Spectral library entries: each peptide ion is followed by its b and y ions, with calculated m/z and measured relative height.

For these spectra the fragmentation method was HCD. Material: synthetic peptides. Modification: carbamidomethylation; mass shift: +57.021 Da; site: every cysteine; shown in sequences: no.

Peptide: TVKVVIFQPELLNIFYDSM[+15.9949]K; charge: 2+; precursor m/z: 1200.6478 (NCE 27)
[294.148, 3] y2;
[329.218, 10] b3;
[381.180, 14] y3;
[428.287, 37] b4;
[496.207, 8] y4;
[527.355, 38] b5;
[640.439, 36] b6;
[659.271, 10] y5;
[787.508, 29] b7;
[806.339, 15] y6;
[915.566, 65] b8;
[919.423, 5] y7;
[1033.466, 12] y8;
[1100.590, 18] y18^2;
[1146.550, 7] y9;
[1367.830, 4] b12;
[1388.677, 4] y11;
[1485.729, 100] y12;
[1594.957, 7] b14;
[1613.788, 17] y13;
[1760.856, 30] y14;
[1873.940, 16] y15;
[1973.009, 10] y16

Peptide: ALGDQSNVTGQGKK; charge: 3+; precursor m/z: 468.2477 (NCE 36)
[147.113, 17] y1;
[185.128, 28] b2;
[242.150, 2] b3;
[275.208, 9] y2;
[309.682, 3] y6^2;
[332.229, 29] y3;
[357.177, 3] b4;
[459.754, 3] y9^2;
[460.288, 8] y4;
[485.235, 2] b5;
[517.309, 58] y5;
[523.783, 4] y10^2;
[581.297, 3] y11^2;
[609.807, 10] y12^2;
[618.357, 100] y6;
[666.349, 1] y13^2;
[686.310, 3] b7;
[717.425, 29] y7;
[831.468, 25] y8;
[918.500, 37] y9;
[1046.559, 2] y10

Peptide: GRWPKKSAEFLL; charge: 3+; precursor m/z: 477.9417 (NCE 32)
[132.102, 42] y1;
[214.130, 9] b2;
[245.186, 8] y2;
[377.230, 4] b6^2;
[400.209, 10] b3;
[420.746, 2] b7^2;
[456.264, 7] b8^2;
[497.262, 2] b4;
[520.785, 26] b9^2;
[521.297, 14] y4;
[594.320, 100] b10^2;
[625.357, 12] b5;
[650.862, 44] b11^2;
[753.452, 6] b6;
[1040.564, 7] b9

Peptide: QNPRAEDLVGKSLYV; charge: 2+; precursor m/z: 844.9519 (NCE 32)
[243.109, 10] b2;
[281.150, 27] y2;
[462.730, 6] b8^2;
[496.263, 6] b4;
[604.823, 11] b11^2;
[648.339, 100] b12^2;
[666.382, 11] y6;
[704.881, 35] b13^2;
[786.412, 23] b14^2;
[811.369, 55] b7;
[924.453, 38] b8;
[1023.522, 98] b9;
[1080.543, 51] b10;
[1208.638, 25] b11

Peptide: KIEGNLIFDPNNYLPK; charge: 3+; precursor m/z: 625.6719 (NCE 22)
[147.113, 2] y1;
[242.186, 2] b2;
[244.166, 34] y2;
[328.192, 11] b6^2;
[357.250, 6] y3;
[371.229, 6] b3;
[384.734, 26] b7^2;
[423.229, 96] y7^2;
[458.269, 7] b8^2;
[480.743, 24] y8^2;
[515.782, 7] b9^2;
[520.313, 2] y4;
[542.293, 11] b5;
[554.277, 24] y9^2;
[610.819, 3] y10^2;
[634.356, 2] y5;
[655.377, 100] b6;
[678.351, 3] b12^2;
[748.399, 4] y6;
[759.883, 8] b13^2;
[768.461, 54] b7;
[816.425, 3] b14^2;
[817.415, 1] y14^2;
[845.452, 58] y7;
[915.530, 9] b8;
[960.479, 23] y8;
[1030.557, 16] b9;
[1107.547, 46] y9

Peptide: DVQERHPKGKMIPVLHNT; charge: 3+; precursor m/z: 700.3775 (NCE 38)
[120.066, 13] y1;
[215.103, 14] b2;
[234.108, 16] y2;
[343.161, 15] b3;
[371.167, 77] y3;
[383.186, 6] b6^2;
[472.204, 4] b4;
[484.251, 20] y4;
[495.759, 22] b8^2;
[524.270, 12] b9^2;
[588.318, 18] b10^2;
[628.305, 79] b5;
[653.838, 29] b11^2;
[667.884, 4] y12^2;
[680.373, 45] y6;
[710.380, 63] b12^2;
[758.906, 13] b13^2;
[765.364, 100] b6;
[793.457, 7] y7;
[808.440, 32] b14^2;
[864.983, 30] b15^2;
[990.512, 14] b8;
[1109.614, 5] y10;
[1419.753, 5] b12

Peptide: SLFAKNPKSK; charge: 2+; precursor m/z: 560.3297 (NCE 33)
[147.113, 27] y1;
[201.123, 59] b2;
[234.145, 52] y2;
[348.192, 37] b3;
[351.219, 10] y6^2;
[362.240, 10] y3;
[386.737, 15] y7^2;
[419.229, 8] b4;
[459.293, 66] y4;
[460.272, 94] y8^2;
[487.277, 6] b9^2;
[516.814, 11] y9^2;
[547.324, 6] b5;
[573.336, 41] y5;
[661.367, 24] b6;
[701.430, 49] y6;
[772.468, 76] y7;
[886.515, 5] b8;
[919.536, 100] y8;
[973.547, 6] b9

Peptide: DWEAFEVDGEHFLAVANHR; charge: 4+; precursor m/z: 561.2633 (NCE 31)
[175.119, 11] y1;
[298.667, 5] y5^2;
[302.114, 61] b2;
[312.178, 5] y2;
[417.551, 1] y11^3;
[426.221, 14] y3;
[431.156, 21] b3;
[464.262, 1] y8^2;
[488.916, 3] y13^3;
[497.258, 35] y4;
[502.193, 9] b4;
[532.791, 19] y9^2;
[580.953, 10] y15^3;
[596.326, 24] y5;
[625.823, 44] y11^2;
[649.262, 5] b5;
[667.363, 32] y6;
[683.337, 84] y12^2;
[732.871, 100] y13^2;
[778.304, 3] b6;
[780.448, 29] y7;
[797.392, 73] y14^2;
[870.926, 26] y15^2;
[906.445, 4] y16^2;
[927.516, 18] y8;
[1064.575, 5] y9

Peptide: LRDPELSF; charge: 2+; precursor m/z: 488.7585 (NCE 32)
[166.086, 89] y1;
[253.118, 54] y2;
[270.192, 4] b2;
[306.161, 3] b5^2;
[362.703, 2] b6^2;
[385.219, 21] b3;
[406.219, 3] b7^2;
[482.272, 3] b4;
[611.315, 100] b5;
[724.399, 60] b6;
[811.431, 31] b7

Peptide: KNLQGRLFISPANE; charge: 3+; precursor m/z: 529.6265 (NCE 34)
[148.060, 100] y1;
[243.145, 4] b2;
[262.103, 26] y2;
[333.140, 1] y3;
[349.209, 1] b6^2;
[356.229, 3] b3;
[405.751, 3] b7^2;
[430.193, 4] y4;
[479.285, 23] b8^2;
[484.288, 1] b4;
[535.827, 25] b9^2;
[579.343, 77] b10^2;
[627.870, 10] b11^2;
[663.388, 29] b12^2;
[697.410, 1] b6;
[720.410, 7] b13^2;
[729.889, 2] y13^2;
[810.494, 1] b7;
[957.563, 4] b8;
[1070.647, 3] b9;
[1157.679, 2] b10

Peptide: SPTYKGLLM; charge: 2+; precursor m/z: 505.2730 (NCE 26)
[150.058, 100] y1;
[185.092, 39] b2;
[263.142, 36] y2;
[286.140, 8] b3;
[374.205, 3] b7^2;
[413.231, 11] y7^2;
[430.747, 24] b8^2;
[449.203, 6] b4;
[461.757, 89] y8^2;
[561.343, 14] y5;
[577.298, 6] b5;
[634.320, 5] b6;
[724.406, 32] y6;
[747.404, 59] b7;
[825.454, 64] y7;
[860.488, 83] b8;
[922.507, 3] y8

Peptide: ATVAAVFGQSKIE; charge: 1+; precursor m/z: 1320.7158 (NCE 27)
[261.145, 4] y2;
[272.160, 5] b3;
[343.198, 15] b4;
[389.239, 8] y3;
[414.235, 43] b5;
[476.271, 17] y4;
[513.303, 38] b6;
[604.330, 16] y5;
[660.372, 14] b7;
[661.352, 70] y6;
[717.393, 8] b8;
[808.420, 66] y7;
[845.452, 14] b9;
[907.488, 25] y8;
[932.484, 23] b10;
[978.525, 21] y9;
[1049.563, 16] y10;
[1060.579, 24] b11;
[1148.631, 4] y11;
[1173.663, 100] b12